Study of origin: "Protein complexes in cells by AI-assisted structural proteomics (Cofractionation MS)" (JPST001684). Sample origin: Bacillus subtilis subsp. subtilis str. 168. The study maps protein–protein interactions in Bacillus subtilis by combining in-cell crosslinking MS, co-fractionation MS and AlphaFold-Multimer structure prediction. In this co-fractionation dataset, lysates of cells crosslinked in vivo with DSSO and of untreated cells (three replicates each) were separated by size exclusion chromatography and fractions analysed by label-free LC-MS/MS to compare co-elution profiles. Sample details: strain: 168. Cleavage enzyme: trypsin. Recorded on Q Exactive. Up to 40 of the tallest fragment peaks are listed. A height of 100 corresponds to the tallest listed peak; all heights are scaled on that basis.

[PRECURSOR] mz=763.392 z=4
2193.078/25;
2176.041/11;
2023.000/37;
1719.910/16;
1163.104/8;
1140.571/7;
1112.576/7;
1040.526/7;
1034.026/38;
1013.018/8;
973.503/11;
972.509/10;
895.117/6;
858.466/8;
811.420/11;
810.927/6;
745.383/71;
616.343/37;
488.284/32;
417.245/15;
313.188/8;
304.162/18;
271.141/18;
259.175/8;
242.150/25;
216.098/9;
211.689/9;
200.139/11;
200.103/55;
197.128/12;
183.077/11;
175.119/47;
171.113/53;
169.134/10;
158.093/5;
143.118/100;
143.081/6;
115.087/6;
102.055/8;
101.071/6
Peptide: GIAQAANTTGVPVIFGIVTTENIEQAIER with a calcium ion in place of two protons (+37.947 Da) (unlocalised) [low]
Precursor neutral mass: 3049.539 Da
Annotation: {"101.07": "imm. Q", "102.06": "imm. E", "115.09": "int AA-CO", "143.08": "int AA", "143.12": "a2", "158.09": "y1-NH3", "169.13": "int VP-CO", "171.11": "b2", "175.12": "y1", "197.13": "int VP", "200.10": "int AQ", "216.10": "int NT", "242.15": "b3", "271.14": "int AQA", "304.16": "y2", "313.19": "int IAQ", "417.25": "y3", "488.28": "y4", "616.34": "y5", "745.38": "y6", "858.47": "y7", "972.51": "y8", "1034.03": "y18++", "2176.04": "b22-NH3", "2193.08": "b22"}